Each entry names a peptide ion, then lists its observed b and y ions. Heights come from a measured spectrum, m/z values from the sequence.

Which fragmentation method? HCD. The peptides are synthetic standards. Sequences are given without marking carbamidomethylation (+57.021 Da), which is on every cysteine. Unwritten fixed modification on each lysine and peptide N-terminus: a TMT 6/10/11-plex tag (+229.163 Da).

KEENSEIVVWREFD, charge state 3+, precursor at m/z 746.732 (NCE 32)
281.113 = 5 (y2)
294.218 = 10 (b1(2+))
358.739 = 14 (b2(2+))
423.260 = 24 (b3(2+))
480.282 = 19 (b4(2+))
523.798 = 19 (b5(2+))
566.257 = 5 (y4)
588.319 = 100 (b6(2+))
644.861 = 71 (b7(2+))
694.395 = 71 (b8(2+))
743.930 = 43 (b9(2+))
752.336 = 24 (y5)
851.405 = 24 (y6)
950.473 = 24 (y7)
1063.557 = 14 (y8)
1279.632 = 5 (y10)

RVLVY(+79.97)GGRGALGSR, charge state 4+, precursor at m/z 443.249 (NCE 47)
175.119 = 70 (y1)
193.639 = 100 (b1(2+))
243.174 = 13 (b2(2+))
262.151 = 10 (y2)
299.716 = 25 (b3(2+))
319.172 = 68 (y3)
349.250 = 30 (b4(2+))
358.712 = 2 (y7(2+))
386.271 = 19 (b1)
387.222 = 5 (y8(2+))
404.227 = 4 (b8(3+))
415.733 = 20 (y9(2+))
432.257 = 44 (y4)
446.913 = 3 (b10(3+))
470.765 = 20 (b5(2+))
485.340 = 4 (b2)
499.275 = 15 (b6(2+))
503.294 = 18 (y5)
527.786 = 11 (b7(2+))
537.248 = 15 (y10(2+))
560.315 = 52 (y6)
586.782 = 10 (y11(2+))
598.424 = 9 (b3)
643.324 = 3 (y12(2+))
697.492 = 5 (b4)

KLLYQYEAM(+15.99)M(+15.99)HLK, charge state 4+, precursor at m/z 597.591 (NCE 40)
294.218 = 14 (b1(2+))
313.713 = 33 (y3(2+))
350.760 = 19 (b2(2+))
376.276 = 100 (y1)
387.231 = 3 (y4(2+))
407.302 = 33 (b3(2+))
488.833 = 32 (b4(2+))
489.360 = 99 (y2)
552.863 = 96 (b5(2+))
587.428 = 5 (b1)
626.419 = 33 (y3)
634.394 = 52 (b6(2+))
698.916 = 92 (b7(2+))
700.512 = 3 (b2)
734.434 = 60 (b8(2+))
773.454 = 2 (y4)
807.952 = 11 (b9(2+))
813.596 = 6 (b3)
976.660 = 6 (b4)
1104.718 = 6 (b5)
1267.781 = 1 (b6)
1396.824 = 2 (b7)

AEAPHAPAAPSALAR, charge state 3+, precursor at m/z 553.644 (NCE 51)
175.119 = 14 (y1)
246.156 = 2 (y2)
301.207 = 12 (b1)
359.240 = 1 (y3)
368.203 = 4 (b5(2+))
430.250 = 72 (b2)
501.287 = 100 (b3)
517.309 = 4 (y5)
598.340 = 12 (b4)
614.362 = 8 (y6)
685.399 = 4 (y7)
707.388 = 3 (b13(2+))
735.399 = 2 (b5)
756.436 = 5 (y8)
853.489 = 7 (y9)

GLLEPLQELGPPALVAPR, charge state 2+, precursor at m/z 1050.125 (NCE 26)
175.119 = 2 (y1)
272.172 = 13 (y2)
287.192 = 5 (b1)
343.209 = 15 (y3)
400.276 = 21 (b2)
442.277 = 3 (y4)
513.360 = 27 (b3)
555.361 = 3 (y5)
642.402 = 100 (b4)
723.451 = 2 (y7)
729.427 = 3 (y14(2+))
739.455 = 2 (b5)
793.949 = 1 (y15(2+))
820.504 = 19 (y8)
852.539 = 8 (b6)
877.525 = 21 (y9)
980.598 = 8 (b7)
990.609 = 14 (y10)
1109.640 = 12 (b8)
1119.652 = 8 (y11)
1222.724 = 10 (b9)
1247.711 = 4 (y12)
1279.746 = 10 (b10)
1457.848 = 28 (y14)
1586.890 = 4 (y15)
1699.974 = 2 (y16)
1757.041 = 1 (b15)

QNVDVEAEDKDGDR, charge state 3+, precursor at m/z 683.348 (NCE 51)
175.119 = 100 (y1)
290.146 = 4 (y2)
347.167 = 74 (y3)
358.229 = 45 (b1)
410.230 = 4 (y5(2+))
462.194 = 5 (y4)
472.272 = 50 (b2)
571.340 = 10 (b3)
686.367 = 55 (b4)
785.435 = 5 (b5)
819.452 = 3 (y5)
914.478 = 3 (b6)

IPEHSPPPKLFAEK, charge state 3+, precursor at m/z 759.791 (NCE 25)
343.254 = 56 (b1)
376.276 = 4 (y1)
445.750 = 1 (b6(2+))
505.318 = 1 (y2)
569.350 = 5 (b3)
576.355 = 3 (y3)
694.439 = 4 (y8(2+))
706.409 = 35 (b4)
721.432 = 6 (b9(2+))
723.424 = 8 (y4)
742.966 = 57 (y9(2+))
777.974 = 5 (b10(2+))
786.482 = 14 (y10(2+))
793.441 = 17 (b5)
836.508 = 3 (y5)
851.508 = 3 (b11(2+))
855.011 = 11 (y11(2+))
887.027 = 2 (b12(2+))
951.548 = 4 (b13(2+))
968.059 = 100 (y13(2+))
1290.819 = 2 (y7)
1387.871 = 2 (y8)
1484.924 = 3 (y9)
1571.956 = 1 (y10)